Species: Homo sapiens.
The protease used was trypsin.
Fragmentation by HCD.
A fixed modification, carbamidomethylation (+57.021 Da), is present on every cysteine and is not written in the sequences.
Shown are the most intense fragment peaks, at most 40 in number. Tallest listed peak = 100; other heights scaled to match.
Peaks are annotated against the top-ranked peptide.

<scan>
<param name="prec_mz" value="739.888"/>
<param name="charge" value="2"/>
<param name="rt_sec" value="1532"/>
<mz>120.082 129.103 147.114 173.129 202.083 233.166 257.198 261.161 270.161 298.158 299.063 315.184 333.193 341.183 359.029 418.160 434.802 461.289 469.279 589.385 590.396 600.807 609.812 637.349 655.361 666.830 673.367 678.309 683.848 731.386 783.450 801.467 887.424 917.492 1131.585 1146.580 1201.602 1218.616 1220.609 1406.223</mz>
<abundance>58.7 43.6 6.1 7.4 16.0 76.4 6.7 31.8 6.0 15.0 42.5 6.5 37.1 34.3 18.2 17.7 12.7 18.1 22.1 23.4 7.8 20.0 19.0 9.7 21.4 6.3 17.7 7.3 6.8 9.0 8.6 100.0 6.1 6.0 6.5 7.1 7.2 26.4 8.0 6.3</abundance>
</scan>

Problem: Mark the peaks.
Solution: 120.08 Imm-F | 129.10 y(1)-H2O | 147.11 y(1) | 202.08 internal SN | 233.17 a(2) | 257.20 internal KK | 261.16 b(2) | 315.18 y(2)-H2O | 333.19 y(2) | 341.18 internal PDK | 418.16 internal SNTD | 461.29 y(3) | 469.28 internal PDKK | 589.39 y(4) | 600.81 y(10)-H2O++ | 609.81 y(10)++ | 655.36 internal PDKKW | 666.83 b(11)++ | 678.31 b(6) | 783.45 y(6)-H2O | 801.47 y(6) | 1131.59 y(9) | 1146.58 b(10) | 1218.62 y(10)

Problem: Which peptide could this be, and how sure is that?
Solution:
#1 IFSNTDPDKKWK, very high